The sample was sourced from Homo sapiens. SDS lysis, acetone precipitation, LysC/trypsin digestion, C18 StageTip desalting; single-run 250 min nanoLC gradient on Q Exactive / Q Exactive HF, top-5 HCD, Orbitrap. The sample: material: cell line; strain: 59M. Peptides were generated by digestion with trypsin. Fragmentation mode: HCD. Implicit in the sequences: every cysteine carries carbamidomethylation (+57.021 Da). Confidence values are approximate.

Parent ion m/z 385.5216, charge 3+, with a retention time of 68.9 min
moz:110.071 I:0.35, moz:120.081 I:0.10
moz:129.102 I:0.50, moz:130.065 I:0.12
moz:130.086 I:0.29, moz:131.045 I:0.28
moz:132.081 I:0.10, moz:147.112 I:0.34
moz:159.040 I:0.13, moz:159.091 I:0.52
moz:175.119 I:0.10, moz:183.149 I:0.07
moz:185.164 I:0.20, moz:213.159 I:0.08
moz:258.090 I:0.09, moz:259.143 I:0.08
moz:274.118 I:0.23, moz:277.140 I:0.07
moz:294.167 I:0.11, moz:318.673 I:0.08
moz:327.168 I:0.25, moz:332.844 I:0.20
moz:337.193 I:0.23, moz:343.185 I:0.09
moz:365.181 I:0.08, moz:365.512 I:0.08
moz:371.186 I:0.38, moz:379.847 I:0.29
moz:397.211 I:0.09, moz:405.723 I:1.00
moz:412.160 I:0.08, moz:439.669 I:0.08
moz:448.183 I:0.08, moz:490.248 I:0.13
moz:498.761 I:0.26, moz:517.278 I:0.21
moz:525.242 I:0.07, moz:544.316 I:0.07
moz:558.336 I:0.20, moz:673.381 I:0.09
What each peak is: 405.723 (y6++) | 159.091 (imm W) | 129.102 (y1-H2O) | 110.071 (imm H) | 147.112 (y1) | 379.847 (precursor-NH3+++) | 130.086 (y1-NH3) | 131.045 (a1) | 498.761 (y7++) | 337.193 (y5++) | 517.278 (y4) | 332.844 (y7+++) | 159.040 (b1) | 490.248 (y7-NH3++) | 294.167 (internal HR) | 258.090 (internal PC) | 673.381 (y5) | 397.211 (y6-NH3++) | 448.183 (b6++) | 439.669 (b6-NH3++) | 259.143 (y4++)
Proposed sequence: (+43.01)-DWHRPCLK
Confidence: confident, 99%
Calculated monoisotopic mass: 1153.5451 Da
Mass error: -1.8 ppm
Bond coverage: 6 of 7
Protein: Cysteine-rich protein 1 (CRIP1, P50238)
Protein positions: 23-30
Organism: Homo sapiens
Neutral mass: 1153.543 Da
Order not shown by the fragments: P5-C6